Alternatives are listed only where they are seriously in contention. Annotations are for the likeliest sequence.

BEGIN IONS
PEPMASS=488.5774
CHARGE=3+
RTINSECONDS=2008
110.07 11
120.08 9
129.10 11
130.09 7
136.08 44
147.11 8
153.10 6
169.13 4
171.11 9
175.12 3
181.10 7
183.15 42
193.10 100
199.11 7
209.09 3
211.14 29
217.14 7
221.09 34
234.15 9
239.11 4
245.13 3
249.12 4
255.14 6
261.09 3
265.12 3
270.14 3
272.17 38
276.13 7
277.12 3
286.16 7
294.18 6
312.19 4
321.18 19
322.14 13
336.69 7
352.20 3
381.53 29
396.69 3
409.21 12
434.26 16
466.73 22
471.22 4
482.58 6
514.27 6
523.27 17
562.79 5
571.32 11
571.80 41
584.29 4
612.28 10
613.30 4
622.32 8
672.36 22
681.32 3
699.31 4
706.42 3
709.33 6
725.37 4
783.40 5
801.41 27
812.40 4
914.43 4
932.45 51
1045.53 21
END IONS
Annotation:
- y1, 147.11
- y2, 234.15
- y3, 321.18
- y4, 434.26
- y5, 571.32
- y5²⁺, 286.16
- y6, 672.36
- y6²⁺, 336.69
- y7, 801.41
- y8, 932.45
- y8²⁺, 466.73
- y9, 1045.53
- y9²⁺, 523.27
- y10²⁺, 571.80
- y10³⁺, 381.53
- y11²⁺, 622.32
- b2, 221.09
- b3, 322.14
- y1-H2O, 129.10
- y1-NH3, 130.09
- y7-H2O, 783.40
- y8-H2O, 914.43
- y10-H2O²⁺, 562.79
- b5-H2O, 514.27
- a2, 193.10
- precursor-H2O³⁺, 482.58
- internal TP-CO, 171.11
- internal TP-H2O, 181.10
- internal PL-CO, 183.15
- internal TP, 199.11
- internal PL, 211.14
- internal LM-CO, 217.14
- internal TH, 239.11
- internal LM, 245.13
- internal ME, 261.09
- internal YT, 265.12
- internal TPL-H2O, 294.18
- internal TPL, 312.19
- internal THL, 352.20
- internal PLMETH, 709.33
- imm. H, 110.07
- imm. Y, 136.08
Top candidate: GYTPLMETHLSSK
Assignment confidence: near certain
Formula: C64H102N16O21S; Neutral mass: 1462.710 Da

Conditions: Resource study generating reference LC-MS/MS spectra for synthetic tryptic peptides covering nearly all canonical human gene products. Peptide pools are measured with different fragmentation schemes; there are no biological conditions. Conditions of this sample: run type: standard. Fragmentation was carried out by HCD. Sample: chemically synthesised peptides.